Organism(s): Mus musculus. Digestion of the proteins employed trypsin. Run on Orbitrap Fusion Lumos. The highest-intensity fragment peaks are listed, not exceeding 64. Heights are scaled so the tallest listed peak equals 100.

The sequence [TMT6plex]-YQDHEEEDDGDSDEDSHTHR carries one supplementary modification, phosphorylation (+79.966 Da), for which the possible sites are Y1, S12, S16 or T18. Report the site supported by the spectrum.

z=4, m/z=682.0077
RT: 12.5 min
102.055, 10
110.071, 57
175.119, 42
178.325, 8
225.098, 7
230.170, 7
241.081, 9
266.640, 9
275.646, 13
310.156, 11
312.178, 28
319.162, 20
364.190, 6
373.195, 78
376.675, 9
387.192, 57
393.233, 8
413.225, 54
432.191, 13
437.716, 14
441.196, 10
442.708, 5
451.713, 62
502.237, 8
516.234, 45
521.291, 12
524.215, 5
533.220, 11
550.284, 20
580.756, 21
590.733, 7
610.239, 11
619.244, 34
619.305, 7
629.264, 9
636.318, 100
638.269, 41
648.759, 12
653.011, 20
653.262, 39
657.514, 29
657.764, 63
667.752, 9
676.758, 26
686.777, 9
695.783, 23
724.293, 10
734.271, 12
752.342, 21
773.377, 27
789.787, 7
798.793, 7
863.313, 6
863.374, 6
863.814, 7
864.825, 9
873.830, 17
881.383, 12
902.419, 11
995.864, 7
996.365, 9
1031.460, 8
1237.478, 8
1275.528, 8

A fit to y5^2 at 319.162, y6 at 752.342 and y7 at 881.383 is obtained with S12 and not with S16. The ions y5^2 at 319.162, y3 at 413.225 and y6 at 752.342 fit S12 and not T18. The evidence from b4^2 at 387.192, b5^2 at 451.713 and b3 at 636.318 fits S12 and not Y1. The site is S12, that is, [TMT6plex]-YQDHEEEDDGDS[Phospho]DEDSHTHR.

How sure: 0.99
Peaks accounted for:
  102.055 imm(E)
  110.071 imm(H)
  175.119 y1
  225.098 internal SH
  230.170 cleaved tag
  266.640 y4-H2O^2
  275.646 y4^2
  310.156 y5-H2O^2
  312.178 y2
  319.162 y5^2
  376.675 y6^2
  387.192 b4^2
  393.233 b1
  413.225 y3
  432.191 y7-H2O^2
  441.196 y7^2
  442.708 b5-H2O^2
  451.713 b5^2
  516.234 b6^2
  521.291 b2
  533.220 y9-H3PO4^2
  550.284 y4
  580.756 b7^2
  590.733 y10-H3PO4^2
  619.244 y11-H3PO4^2
  629.264 b8-H2O^2
  636.318 b3
  638.269 b8^2
  657.514 p-H3PO4^4
  657.764 p-H3PO4^4 M+1
  676.758 y12-H3PO4^2
  686.777 b9-H2O^2
  695.783 b9^2
  724.293 b10^2
  734.271 y13-H3PO4^2
  752.342 y6
  773.377 b4
  798.793 y14-H3PO4^2
  863.313 y15-H3PO4^2
  863.374 y7-H2O
  863.814 y15-H3PO4^2 M+1
  873.830 b13-H3PO4^2
  881.383 y7
  902.419 b5
  995.864 b15-H3PO4^2
  996.365 y17-H3PO4^2
  1031.460 b6
  1237.478 y11-H3PO4
  1275.528 b8